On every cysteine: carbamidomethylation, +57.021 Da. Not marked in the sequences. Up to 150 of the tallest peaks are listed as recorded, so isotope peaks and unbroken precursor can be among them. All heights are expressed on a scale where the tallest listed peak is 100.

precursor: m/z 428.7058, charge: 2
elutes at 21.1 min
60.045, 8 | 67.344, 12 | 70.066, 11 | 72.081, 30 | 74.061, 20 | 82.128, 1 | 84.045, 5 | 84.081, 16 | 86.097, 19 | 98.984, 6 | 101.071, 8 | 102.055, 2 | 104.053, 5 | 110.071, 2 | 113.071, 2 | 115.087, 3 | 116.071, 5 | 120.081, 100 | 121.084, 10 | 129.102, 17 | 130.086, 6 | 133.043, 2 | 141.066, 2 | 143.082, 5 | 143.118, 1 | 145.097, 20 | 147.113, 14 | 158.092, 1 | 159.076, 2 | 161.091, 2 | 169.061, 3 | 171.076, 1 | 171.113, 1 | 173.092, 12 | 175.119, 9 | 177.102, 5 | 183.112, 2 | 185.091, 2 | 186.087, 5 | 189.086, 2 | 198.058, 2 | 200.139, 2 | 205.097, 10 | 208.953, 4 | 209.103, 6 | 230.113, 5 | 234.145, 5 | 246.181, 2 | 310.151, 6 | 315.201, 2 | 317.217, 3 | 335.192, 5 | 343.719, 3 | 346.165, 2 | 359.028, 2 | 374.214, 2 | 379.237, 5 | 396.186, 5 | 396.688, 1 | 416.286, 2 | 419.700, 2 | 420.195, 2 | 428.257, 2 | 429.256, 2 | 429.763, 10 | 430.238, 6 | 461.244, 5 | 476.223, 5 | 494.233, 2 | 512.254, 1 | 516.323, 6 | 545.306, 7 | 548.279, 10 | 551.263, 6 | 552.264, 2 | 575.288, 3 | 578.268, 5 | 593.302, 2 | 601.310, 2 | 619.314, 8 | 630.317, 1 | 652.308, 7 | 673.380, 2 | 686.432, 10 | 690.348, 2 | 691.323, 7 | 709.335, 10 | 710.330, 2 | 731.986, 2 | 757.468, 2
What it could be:
1) FGTSETSK (confidence 0.99)
Mods: none
Calculated monoisotopic mass: 855.3974 Da
Backbone bonds with an ion: 6 of 7
Taxon: Homo sapiens
Neutral mass: 855.397 Da
Peak labels:
60.045 immonium S
74.061 immonium T
84.045 immonium E-H2O
84.081 immonium K-NH3
102.055 immonium E
120.081 immonium F
121.084 immonium F 13C
129.102 y1-H2O
130.086 y1-NH3
147.113 y1
177.102 a2
205.097 b2
234.145 y2
335.192 y3
346.165 y7-H2O(2+)
419.700 precursor-H2O(2+)
420.195 precursor-NH3(2+)
551.263 y5
552.264 y5 13C
652.308 y6
691.323 y7-H2O
709.335 y7

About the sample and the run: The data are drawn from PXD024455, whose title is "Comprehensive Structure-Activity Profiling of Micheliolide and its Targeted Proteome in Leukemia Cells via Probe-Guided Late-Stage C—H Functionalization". The biological source of the sample is Homo sapiens. Experimental condition: strain: M9-ENL1; material: cell lysate; extract: neutravidin pull-down with biotinylated micheliolide probe. Digestion: trypsin. Spectra were acquired by HCD fragmentation; the instrument was Q Exactive Plus.